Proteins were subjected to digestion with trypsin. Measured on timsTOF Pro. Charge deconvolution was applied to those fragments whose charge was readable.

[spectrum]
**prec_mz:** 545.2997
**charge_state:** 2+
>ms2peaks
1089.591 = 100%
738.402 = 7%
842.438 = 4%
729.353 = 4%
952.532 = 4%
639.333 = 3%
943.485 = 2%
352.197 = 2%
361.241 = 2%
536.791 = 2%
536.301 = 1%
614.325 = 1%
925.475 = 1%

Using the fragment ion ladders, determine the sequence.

Since the precursor at m/z 545.2997 has charge 2+, its neutral mass is 1088.585 Da.

Here is the y series, read from the C-terminus and starting from water plus a proton (19.018):
y ion 361.241: +342.223 = residues left unassigned
y ion 639.333: +278.092 = tentatively D + Y, or F + M, or M + M(+15.99), order unknown
y ion 738.402: +99.069 = V
y ion 952.532: +214.130 = tentatively L/I + T, order unknown
From the final y ion to the full peptide (MH+): 137.06 = H

b ladder as read from the N-terminus, with a proton (1.007) as the base:
b ion 352.197: +351.190 = residues left unassigned
b ion 614.325: +262.128 = tentatively V + Y, order unknown
b ion 729.353: +115.028 = D
b ion 842.438: +113.085 = L/I
b ion 943.485: +101.047 = T
MH+ less water exceeds the last b ion by 128.10, corresponding to K

Joining the ladders at b 614.325 and y 639.333: 163.06 = Y

Partial sequence: H[gap 214.130]VYDLTK. Mass does not tell L from I, so L stands for either.

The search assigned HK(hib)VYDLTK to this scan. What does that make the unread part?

214.130: K(hib), 214.132 by calculation
Calculated mass 1088.587 Da; observed 1088.585 Da.

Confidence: 0.90
Ions assigned:
1089.591  precursor
738.402  y6
842.438  b6
729.353  b5
952.532  y7
639.333  y5
943.485  b7
352.197  b2
361.241  y3
536.791  precursor-NH3(2+)
614.325  b4
925.475  b7-H2O